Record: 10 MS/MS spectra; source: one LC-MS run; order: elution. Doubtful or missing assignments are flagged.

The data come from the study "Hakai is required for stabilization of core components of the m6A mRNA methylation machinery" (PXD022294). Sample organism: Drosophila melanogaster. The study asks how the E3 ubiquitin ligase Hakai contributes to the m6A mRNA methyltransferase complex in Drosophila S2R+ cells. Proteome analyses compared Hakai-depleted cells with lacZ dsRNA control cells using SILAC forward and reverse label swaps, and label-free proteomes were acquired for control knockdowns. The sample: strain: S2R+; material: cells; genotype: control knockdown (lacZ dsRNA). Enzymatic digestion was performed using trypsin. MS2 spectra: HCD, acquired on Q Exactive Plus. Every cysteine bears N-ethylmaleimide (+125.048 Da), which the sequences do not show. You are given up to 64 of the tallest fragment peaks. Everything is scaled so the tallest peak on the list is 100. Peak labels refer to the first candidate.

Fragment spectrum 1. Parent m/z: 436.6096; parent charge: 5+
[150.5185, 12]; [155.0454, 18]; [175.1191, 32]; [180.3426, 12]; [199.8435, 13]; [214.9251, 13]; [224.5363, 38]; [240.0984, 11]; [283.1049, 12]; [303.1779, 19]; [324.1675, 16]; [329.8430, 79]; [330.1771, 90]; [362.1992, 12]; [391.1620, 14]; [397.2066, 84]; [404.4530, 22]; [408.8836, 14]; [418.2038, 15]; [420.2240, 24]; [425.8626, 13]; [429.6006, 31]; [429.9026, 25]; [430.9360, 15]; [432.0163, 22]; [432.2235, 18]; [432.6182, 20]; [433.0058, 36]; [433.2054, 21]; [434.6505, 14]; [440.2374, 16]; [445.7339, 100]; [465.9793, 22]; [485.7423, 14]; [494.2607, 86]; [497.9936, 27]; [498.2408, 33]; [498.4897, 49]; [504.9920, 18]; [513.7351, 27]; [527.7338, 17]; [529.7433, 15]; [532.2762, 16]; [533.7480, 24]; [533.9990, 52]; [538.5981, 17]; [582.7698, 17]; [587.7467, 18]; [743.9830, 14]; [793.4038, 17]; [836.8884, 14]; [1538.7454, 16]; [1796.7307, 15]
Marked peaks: 155.05 (b2-NH3), 175.12 (y1), 283.10 (b3-NH3), 303.18 (y2), 329.84 (y8+++), 330.18 (y8+++ isotope), 397.21 (y6++), 420.22 (int(PPPQ)), 433.01 (prec-NH3^5), 433.21 (prec-NH3^5 isotope), 440.24 (y3), 445.73 (y7++), 485.74 (y8-NH3++), 494.26 (y8++), 527.73 (b9++), 538.60 (y13+++), 587.75 (b10-NH3++), 793.40 (y6)
Peptide: GNQQHHQSHHPPPQQHQR via the M+1 peak
Match probability: 90%
Modified residues: none
Chemical formula: C90H132N38O27
Theoretical neutral mass: 2177.0124 Da
Matched intensity: 50%
Order not shown by the fragments: G1-H5, H6-H9, P13-Q15

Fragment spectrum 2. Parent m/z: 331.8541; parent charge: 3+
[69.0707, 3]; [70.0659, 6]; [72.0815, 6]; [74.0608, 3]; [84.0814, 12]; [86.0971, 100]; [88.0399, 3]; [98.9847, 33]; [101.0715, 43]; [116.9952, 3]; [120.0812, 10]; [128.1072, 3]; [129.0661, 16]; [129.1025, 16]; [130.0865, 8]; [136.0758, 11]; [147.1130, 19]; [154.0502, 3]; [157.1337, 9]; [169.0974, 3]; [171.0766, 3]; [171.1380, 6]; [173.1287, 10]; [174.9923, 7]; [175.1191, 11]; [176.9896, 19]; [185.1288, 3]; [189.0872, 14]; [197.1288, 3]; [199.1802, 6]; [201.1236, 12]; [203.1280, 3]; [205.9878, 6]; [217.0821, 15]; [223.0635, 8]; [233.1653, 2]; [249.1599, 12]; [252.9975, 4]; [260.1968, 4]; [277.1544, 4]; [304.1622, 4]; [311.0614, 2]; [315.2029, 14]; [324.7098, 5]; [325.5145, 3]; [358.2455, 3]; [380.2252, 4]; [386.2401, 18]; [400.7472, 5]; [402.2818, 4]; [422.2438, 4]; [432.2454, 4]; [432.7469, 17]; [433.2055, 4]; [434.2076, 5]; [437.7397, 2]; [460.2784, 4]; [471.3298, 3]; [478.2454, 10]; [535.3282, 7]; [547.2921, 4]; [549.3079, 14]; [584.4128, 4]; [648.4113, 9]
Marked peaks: 74.06 (y1++), 84.08 (imm(K-NH3)), 86.10 (imm(L/I)), 101.07 (a2), 129.07 (b2), 129.10 (y1-H2O), 130.09 (y1-NH3), 147.11 (y1), 324.71 (y5++), 325.51 (prec-H2O+++), 358.25 (y3-CH4SO), 380.23 (y6-H2O++), 400.75 (y7-CH4SO++), 422.24 (y3), 432.75 (y7++), 471.33 (y4-CH4SO), 535.33 (y4), 584.41 (y5-CH4SO), 648.41 (y5)
Peptide: GASEIIM[Oxidation]KK via the M+1 peak
Match probability: 98%
Modified residues: oxidation on M7
Chemical formula: C42H77N11O14S
Theoretical neutral mass: 991.5372 Da
Matched intensity: 46%
Order not shown by the fragments: G1-A2, S3-E4, M7-K8

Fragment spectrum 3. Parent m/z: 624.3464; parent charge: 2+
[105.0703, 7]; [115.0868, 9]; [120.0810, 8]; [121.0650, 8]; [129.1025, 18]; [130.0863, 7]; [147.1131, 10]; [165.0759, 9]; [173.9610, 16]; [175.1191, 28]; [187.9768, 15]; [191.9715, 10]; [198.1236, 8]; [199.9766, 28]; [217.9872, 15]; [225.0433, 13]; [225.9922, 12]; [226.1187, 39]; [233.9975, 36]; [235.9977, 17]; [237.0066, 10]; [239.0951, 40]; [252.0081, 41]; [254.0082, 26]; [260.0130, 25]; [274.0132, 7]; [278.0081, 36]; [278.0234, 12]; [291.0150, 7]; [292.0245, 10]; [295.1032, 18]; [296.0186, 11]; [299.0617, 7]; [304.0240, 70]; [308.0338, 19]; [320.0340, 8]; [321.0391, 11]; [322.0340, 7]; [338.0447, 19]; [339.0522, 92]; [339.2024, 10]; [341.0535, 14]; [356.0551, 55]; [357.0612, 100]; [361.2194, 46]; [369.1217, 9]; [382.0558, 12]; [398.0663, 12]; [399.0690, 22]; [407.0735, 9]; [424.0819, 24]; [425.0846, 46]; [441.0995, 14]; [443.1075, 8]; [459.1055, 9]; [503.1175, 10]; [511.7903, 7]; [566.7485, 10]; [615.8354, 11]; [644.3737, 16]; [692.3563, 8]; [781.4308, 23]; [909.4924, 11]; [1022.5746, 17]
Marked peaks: 175.12 (y1), 198.12 (a2), 226.12 (b2), 339.20 (b3), 511.79 (y9++), 615.84 (prec-NH3++), 644.37 (y6), 781.43 (y7), 909.49 (y8), 1022.57 (y9)
Peptide: [Delta:H(2)C(2)]-AQLQHGLEAVR
Match probability: 30%

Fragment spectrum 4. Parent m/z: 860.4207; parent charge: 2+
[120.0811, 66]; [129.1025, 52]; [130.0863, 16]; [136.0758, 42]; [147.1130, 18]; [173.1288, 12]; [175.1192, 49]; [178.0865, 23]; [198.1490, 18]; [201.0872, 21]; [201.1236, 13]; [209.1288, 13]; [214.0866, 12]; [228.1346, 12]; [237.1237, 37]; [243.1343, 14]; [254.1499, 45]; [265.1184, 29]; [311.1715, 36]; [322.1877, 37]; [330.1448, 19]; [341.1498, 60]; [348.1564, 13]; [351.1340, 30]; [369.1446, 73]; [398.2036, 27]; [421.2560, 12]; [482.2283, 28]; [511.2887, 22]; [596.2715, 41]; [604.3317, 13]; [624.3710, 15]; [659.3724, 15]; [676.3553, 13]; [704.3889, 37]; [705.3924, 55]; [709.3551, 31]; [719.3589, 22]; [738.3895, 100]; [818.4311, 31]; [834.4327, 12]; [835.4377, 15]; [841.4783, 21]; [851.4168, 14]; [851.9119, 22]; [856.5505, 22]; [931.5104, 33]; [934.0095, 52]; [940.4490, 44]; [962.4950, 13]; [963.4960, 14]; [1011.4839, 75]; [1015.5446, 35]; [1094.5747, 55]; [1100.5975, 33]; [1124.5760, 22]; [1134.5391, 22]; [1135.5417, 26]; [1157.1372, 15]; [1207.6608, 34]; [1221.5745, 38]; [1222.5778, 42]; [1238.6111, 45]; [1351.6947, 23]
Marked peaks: 136.08 (imm(Y)), 175.12 (y1), 178.09 (a1), 341.15 (a2), 351.13 (b2-H2O), 369.14 (b2), 482.23 (b3), 596.27 (b4), 676.36 (y12++), 709.36 (b5), 738.39 (y6), 851.42 (prec-H2O++), 851.91 (prec-NH3++), 940.45 (y8), 1011.48 (y9), 1124.58 (y10), 1238.61 (y11), 1351.69 (y12)
Peptide: [Acetyl]-YYLNLASDPEHTVR
Match probability: 80%

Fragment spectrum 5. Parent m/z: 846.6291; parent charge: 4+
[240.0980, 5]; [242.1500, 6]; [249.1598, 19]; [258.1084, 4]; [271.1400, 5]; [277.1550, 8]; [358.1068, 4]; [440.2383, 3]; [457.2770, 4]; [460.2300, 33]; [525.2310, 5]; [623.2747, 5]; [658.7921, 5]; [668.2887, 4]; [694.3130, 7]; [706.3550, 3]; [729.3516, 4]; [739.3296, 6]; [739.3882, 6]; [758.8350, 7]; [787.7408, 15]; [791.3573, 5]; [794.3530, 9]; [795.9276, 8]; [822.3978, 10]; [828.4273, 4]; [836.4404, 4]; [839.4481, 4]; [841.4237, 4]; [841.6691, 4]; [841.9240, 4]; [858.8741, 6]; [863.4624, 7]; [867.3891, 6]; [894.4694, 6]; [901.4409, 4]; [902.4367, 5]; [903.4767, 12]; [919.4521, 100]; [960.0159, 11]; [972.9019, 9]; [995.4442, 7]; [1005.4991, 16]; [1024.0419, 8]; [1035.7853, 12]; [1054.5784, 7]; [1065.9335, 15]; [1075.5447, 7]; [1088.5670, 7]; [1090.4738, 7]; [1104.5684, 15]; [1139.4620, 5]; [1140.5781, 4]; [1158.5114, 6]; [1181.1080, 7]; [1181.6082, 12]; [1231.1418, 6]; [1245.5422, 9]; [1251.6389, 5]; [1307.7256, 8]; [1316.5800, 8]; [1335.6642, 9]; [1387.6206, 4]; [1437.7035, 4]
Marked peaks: 249.16 (a2), 277.16 (b2), 440.24 (y3), 623.27 (y9++), 658.79 (y10++), 668.29 (y4), 694.31 (y11++), 739.33 (y5), 758.84 (y12++), 794.35 (y13++), 858.87 (y14++), 867.39 (y6), 972.90 (y15++), 995.44 (y7), 1005.50 (b9), 1035.79 (y26+++), 1065.93 (y17++), 1104.57 (b10), 1139.46 (y18++), 1158.51 (y8), 1245.54 (y9), 1251.64 (b11), 1316.58 (y10), 1387.62 (y11), 1437.70 (b13)
Peptide: IYTALRDGDVFGECEAEAASYQQACHQR via the M+2 peak
Match probability: 99%
Modified residues: only the fixed ones
Chemical formula: C144H213N41O50S2
Theoretical neutral mass: 3380.4826 Da
Matched intensity: 35%
Order not shown by the fragments: I1-Y2, T3-D9, G12-E13, H26-R28

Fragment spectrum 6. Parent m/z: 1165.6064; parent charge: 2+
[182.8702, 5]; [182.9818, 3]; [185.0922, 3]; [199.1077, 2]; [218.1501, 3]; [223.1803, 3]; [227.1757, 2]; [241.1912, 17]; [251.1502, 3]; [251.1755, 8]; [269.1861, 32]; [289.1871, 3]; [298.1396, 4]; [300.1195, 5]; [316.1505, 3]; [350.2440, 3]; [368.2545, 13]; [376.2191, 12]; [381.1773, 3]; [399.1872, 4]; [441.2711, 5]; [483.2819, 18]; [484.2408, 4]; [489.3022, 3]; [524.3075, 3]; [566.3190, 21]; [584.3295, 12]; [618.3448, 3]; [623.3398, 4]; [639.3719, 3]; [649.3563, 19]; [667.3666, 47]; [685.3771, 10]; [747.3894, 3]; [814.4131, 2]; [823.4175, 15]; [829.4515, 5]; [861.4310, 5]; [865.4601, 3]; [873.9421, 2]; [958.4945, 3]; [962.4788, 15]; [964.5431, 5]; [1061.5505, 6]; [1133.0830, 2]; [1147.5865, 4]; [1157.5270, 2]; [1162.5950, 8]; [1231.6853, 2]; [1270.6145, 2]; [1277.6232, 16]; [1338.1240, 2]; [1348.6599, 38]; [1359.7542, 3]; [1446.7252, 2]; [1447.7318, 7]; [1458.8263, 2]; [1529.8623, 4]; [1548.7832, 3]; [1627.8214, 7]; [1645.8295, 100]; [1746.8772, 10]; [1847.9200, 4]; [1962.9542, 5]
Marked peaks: 199.11 (int(TP)), 218.15 (y2), 241.19 (a2), 251.18 (b2-H2O), 269.19 (b2), 289.19 (y3), 298.14 (int(VDT-H2O)), 316.15 (int(VDT)), 350.24 (b3-H2O), 368.25 (b3), 376.22 (y4), 483.28 (b4), 484.24 (int(PTVAD)), 489.30 (y5), 566.32 (b5-H2O), 584.33 (b5), 618.34 (y6), 667.37 (b6-H2O), 685.38 (b6), 747.39 (y7), 814.41 (y16-H2O++), 823.42 (y16++), 861.43 (y8), 865.46 (b8-H2O), 873.94 (y17++), 962.48 (y9), 964.54 (b9-H2O), 1061.55 (y10), 1162.60 (y11), 1277.62 (y12), 1348.66 (y13), 1447.73 (y14), 1548.78 (y15), 1627.82 (y16-H2O), 1645.83 (y16), 1746.88 (y17), 1847.92 (y18), 1962.95 (y19)
Peptide: [Acetyl]-LLVDTTPTVADTVTNEEISAAK
Match probability: 80%

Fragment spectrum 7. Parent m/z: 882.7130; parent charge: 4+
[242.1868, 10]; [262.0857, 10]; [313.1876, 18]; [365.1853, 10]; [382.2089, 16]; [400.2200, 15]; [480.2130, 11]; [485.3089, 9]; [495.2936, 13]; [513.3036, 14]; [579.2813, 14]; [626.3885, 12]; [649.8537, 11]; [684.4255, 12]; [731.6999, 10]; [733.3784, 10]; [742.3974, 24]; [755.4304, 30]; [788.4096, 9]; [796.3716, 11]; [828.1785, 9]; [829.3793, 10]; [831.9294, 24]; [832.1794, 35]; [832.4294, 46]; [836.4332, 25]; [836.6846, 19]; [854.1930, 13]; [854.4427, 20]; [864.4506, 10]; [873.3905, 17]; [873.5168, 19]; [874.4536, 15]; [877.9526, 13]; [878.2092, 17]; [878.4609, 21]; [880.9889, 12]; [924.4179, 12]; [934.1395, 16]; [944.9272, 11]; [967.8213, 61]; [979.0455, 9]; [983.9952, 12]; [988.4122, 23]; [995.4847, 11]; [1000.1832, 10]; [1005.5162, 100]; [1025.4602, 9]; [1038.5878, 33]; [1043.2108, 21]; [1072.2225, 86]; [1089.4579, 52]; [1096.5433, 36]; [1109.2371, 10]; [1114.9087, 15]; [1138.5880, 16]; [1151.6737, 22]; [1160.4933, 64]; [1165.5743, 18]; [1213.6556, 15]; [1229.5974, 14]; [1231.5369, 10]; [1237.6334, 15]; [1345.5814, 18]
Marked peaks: 313.19 (b3), 382.21 (b4-H2O), 400.22 (b4), 485.31 (a5), 495.29 (b5-H2O), 513.30 (b5), 626.39 (b6), 836.43 (y28++++), 836.68 (y28++++ isotope), 854.19 (y29++++), 854.44 (y29++++ isotope), 878.21 (prec-NH3++++), 878.46 (prec-NH3++++ isotope), 924.42 (y7), 934.14 (y23+++), 967.82 (y24+++), 1005.52 (y25+++), 1043.21 (y26+++), 1072.22 (y27+++), 1096.54 (y18++), 1114.91 (y28+++), 1138.59 (y29+++), 1229.60 (y20++)
Peptide: LAQSILTTLKEHPEAWTRVDSILEYSQNQR via the M+1 peak
Match probability: 90%
Modified residues: none
Chemical formula: C155H248N44O50
Theoretical neutral mass: 3525.8216 Da
Matched intensity: 45%
Order not shown by the fragments: T8-K10, E11-H12, P13-L23, E24-R30

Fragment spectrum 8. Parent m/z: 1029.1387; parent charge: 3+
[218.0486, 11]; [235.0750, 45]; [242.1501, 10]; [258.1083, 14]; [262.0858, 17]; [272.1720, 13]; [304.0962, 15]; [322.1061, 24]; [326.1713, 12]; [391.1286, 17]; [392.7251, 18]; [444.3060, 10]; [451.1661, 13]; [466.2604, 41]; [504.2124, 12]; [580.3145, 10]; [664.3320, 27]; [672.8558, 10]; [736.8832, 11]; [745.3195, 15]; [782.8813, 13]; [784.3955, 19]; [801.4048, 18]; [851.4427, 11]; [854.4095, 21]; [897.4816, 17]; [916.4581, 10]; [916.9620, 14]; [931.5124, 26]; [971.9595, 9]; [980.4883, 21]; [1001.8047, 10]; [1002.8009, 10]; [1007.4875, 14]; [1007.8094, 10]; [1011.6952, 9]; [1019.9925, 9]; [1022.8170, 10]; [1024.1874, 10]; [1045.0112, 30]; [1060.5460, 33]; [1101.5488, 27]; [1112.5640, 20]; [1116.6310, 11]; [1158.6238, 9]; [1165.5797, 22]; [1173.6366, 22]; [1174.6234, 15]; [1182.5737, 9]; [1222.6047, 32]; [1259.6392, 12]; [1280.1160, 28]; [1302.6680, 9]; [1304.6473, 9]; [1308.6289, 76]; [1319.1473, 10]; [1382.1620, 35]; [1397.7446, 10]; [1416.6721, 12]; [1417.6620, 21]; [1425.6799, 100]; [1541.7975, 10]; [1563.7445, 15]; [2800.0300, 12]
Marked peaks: 235.08 (b2), 242.15 (int(QL)), 258.11 (b3-CH4SO), 304.10 (b3-H2O), 322.11 (b3), 392.73 (y6++), 444.31 (y3), 451.17 (b4-H2O), 466.26 (y7++), 580.31 (y9++), 672.86 (y11++), 736.88 (y12++), 801.40 (y13++), 916.46 (y15++), 916.96 (y15++ isotope), 931.51 (y7), 980.49 (y16++), 1045.01 (y17++), 1101.55 (y18++), 1165.58 (y19++), 1222.60 (y20++), 1280.12 (y21++), 1308.63 (y22++), 1382.16 (y23++), 1416.67 (y24-H2O++), 1425.68 (y24++)
Peptide: SM[Oxidation]SFGDNQLEQMVEQGQLDFPQDLRR via the M+1 peak
Match probability: 90%
Modified residues: oxidation on M2
Chemical formula: C129H202N38O46S2
Theoretical neutral mass: 3083.4077 Da
Matched intensity: 56%
Order not shown by the fragments: S1-M2, M12-V13, G16-Q17, L18-D19, P21-D23, L24-R26

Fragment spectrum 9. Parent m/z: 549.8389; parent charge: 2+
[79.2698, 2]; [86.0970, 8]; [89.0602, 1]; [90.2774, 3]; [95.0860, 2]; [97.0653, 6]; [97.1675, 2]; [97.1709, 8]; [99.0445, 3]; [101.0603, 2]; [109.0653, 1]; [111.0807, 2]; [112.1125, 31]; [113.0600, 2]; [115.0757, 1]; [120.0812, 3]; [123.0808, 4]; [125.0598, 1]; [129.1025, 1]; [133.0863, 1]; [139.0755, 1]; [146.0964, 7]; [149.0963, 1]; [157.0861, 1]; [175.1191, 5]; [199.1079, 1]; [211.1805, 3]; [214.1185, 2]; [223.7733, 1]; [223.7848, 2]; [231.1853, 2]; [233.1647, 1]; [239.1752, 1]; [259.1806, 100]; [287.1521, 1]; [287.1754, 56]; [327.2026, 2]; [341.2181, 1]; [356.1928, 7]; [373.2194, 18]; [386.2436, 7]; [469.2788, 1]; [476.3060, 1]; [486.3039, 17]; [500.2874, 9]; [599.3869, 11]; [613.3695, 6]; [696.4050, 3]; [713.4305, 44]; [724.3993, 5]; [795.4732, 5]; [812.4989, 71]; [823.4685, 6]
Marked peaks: 86.10 (imm(L/I)), 120.08 (imm(F)), 146.10 (a1), 175.12 (y1), 199.11 (int(PT)), 214.12 (int(VN)), 259.18 (a2), 287.18 (b2), 327.20 (int(LVN)), 341.22 (int(NLL)), 356.19 (y3-NH3), 373.22 (y3), 386.24 (b3), 469.28 (y4-NH3), 486.30 (y4), 500.29 (b4), 599.39 (y5), 613.37 (b5), 696.41 (y6-NH3), 713.43 (y6), 795.47 (y7-NH3), 812.50 (y7)
Peptide: [Delta:H(2)C(2)]-FLVNLLPTR
Match probability: 75%

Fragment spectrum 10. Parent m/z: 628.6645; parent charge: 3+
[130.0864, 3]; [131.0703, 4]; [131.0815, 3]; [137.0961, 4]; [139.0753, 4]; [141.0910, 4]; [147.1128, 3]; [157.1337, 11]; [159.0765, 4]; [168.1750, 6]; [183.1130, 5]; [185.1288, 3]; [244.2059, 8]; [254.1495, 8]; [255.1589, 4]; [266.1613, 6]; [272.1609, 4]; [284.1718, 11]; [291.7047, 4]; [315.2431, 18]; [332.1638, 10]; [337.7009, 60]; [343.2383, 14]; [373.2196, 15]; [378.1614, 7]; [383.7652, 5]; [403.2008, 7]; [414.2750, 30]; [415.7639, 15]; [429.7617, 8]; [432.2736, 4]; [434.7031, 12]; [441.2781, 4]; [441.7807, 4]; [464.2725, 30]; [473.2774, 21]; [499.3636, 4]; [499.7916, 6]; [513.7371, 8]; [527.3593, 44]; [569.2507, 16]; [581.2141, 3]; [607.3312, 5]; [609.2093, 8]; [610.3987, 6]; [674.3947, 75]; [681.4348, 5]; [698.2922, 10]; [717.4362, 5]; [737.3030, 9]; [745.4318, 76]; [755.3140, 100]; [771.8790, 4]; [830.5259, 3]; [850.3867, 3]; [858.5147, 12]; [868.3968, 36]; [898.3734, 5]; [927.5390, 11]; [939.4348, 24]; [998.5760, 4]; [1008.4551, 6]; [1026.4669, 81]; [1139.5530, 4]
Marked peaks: no ion series assigned
Peptide: unidentified